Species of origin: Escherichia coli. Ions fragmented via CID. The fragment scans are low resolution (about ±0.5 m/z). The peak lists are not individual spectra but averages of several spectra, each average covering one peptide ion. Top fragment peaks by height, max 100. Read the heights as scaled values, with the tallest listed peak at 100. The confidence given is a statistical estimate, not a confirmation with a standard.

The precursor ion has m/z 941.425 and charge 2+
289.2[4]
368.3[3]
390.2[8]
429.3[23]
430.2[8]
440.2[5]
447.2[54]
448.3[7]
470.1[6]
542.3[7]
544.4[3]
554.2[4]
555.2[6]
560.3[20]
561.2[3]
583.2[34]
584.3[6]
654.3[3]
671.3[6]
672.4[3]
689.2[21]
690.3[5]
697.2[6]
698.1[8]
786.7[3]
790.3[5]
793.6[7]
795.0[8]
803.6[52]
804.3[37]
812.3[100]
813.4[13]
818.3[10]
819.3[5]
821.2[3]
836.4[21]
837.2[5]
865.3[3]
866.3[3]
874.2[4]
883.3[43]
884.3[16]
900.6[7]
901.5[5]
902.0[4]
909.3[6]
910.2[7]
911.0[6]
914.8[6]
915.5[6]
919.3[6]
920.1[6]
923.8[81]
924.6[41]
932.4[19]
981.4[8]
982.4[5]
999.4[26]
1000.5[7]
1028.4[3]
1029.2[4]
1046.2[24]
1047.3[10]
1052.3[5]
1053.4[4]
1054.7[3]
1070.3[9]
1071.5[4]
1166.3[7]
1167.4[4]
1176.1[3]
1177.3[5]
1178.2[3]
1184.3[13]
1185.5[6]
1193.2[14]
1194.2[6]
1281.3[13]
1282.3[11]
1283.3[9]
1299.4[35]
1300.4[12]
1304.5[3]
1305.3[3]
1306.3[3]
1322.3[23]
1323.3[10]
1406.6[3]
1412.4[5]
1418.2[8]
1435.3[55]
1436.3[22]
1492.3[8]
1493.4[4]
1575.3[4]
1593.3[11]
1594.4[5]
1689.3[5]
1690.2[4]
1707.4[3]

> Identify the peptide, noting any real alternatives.
1. Q[-17.0265]FPNIDNAYM[+15.9949]ELGTNR, very strong, 99%

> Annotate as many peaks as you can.
289.2	y2
390.2	y3
447.2	y4
448.3	y4 13C
470.1	b4
542.3	y5-H2O
555.2	a5
560.3	y5
561.2	y5 13C
583.2	b5
584.3	b5 13C
671.3	y6-H2O
672.4	y6-H2O 13C
689.2	y6
690.3	y6 13C
698.1	b6
812.3	b7
813.4	b7 13C
818.3	y7-H2O
836.4	y7
865.3	b8-H2O
883.3	b8
884.3	b8 13C
932.4	parent-H2O^2+
981.4	y8-H2O
999.4	y8
1000.5	y8 13C
1028.4	b9-H2O
1029.2	b9-NH3
1046.2	b9
1047.3	b9 13C
1052.3	y9-H2O
1070.3	y9
1071.5	y9 13C
1184.3	y10
1185.5	y10 13C
1193.2	b10
1194.2	b10 13C
1281.3	y11-H2O
1282.3	y11-H2O 13C
1299.4	y11
1300.4	y11 13C
1304.5	b11-H2O
1305.3	b11-NH3
1306.3	b11-NH3 13C
1322.3	b11
1323.3	b11 13C
1412.4	y12
1435.3	b12
1436.3	b12 13C
1492.3	b13
1493.4	b13 13C

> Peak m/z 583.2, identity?
m/z 583.2 is b5: the first 5 residues (QFPNI), charge 1+.

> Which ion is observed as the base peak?
The ion at m/z 812.3 is b7, corresponding to the first 7 residues (QFPNIDN), charge 1+.

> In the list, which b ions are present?
b4, b5, b6, b7, b8, b9, b10, b11, b12 and b13.

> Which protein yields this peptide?
Glutamine-binding periplasmic protein (glnH, P0AEQ3), residues 157 to 172.